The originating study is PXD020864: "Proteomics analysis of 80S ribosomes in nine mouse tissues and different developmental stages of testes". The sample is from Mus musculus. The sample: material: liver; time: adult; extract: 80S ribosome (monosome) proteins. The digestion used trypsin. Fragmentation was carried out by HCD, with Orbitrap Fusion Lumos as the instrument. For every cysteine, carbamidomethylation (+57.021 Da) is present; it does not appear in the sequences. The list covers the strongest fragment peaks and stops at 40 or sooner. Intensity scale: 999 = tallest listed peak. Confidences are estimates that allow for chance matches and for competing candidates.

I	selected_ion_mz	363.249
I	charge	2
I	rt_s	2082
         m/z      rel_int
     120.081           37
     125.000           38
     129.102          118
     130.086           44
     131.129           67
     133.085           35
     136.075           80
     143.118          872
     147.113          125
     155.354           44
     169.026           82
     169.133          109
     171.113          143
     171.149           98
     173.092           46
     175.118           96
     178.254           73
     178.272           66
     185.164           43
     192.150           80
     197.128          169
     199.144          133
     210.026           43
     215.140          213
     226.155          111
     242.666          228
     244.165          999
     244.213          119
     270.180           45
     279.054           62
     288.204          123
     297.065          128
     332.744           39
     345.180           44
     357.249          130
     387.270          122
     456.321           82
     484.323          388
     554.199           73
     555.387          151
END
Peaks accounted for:
* 147.113 = y1
* 244.165 = y2
* 357.249 = y3
* 456.321 = y4
* 555.387 = y5
* 171.113 = b2
* 270.180 = b3
* 129.102 = y1-18
* 130.086 = y1-17
* 226.155 = y2-18
* 143.118 = a2
* 171.149 = int. VV-28
* 199.144 = int. VV
What it could be:
1. GIVVIPK	0.99
Formula: C35H64N8O8; Explained intensity: 54%